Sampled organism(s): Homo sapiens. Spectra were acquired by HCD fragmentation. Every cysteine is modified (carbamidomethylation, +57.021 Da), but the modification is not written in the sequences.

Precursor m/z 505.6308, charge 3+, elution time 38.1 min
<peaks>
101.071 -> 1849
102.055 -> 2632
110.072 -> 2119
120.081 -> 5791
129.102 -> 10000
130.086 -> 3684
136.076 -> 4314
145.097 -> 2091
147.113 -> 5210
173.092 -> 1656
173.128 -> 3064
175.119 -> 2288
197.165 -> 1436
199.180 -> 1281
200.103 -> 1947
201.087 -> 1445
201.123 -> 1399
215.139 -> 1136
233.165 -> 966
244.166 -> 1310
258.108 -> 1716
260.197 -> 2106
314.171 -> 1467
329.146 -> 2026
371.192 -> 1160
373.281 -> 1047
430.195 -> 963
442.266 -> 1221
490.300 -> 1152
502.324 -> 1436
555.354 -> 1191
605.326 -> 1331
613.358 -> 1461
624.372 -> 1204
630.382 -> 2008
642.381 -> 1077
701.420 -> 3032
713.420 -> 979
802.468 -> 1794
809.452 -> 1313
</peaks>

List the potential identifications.
KIAELSATAQEIIK, probability 99%

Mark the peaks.
immonium Q at 101.071; immonium E at 102.055; y1-H2O at 129.102; y1-NH3 at 130.086; y1 at 147.113; y2 at 260.197; internal-IAE at 314.171; internal-AQE at 329.146; internal-QEI at 371.192; y3 at 373.281; internal-TAQE at 430.195; b4 at 442.266; y4 at 502.324; b5 at 555.354; y5-NH3 at 613.358; b6-H2O at 624.372; y5 at 630.382; b6 at 642.381; y6 at 701.420; b7 at 713.420; y7 at 802.468

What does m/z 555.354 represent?
The peak at m/z 555.354 is assigned to b5, which represents the first 5 residues (KIAEL), charge 1+.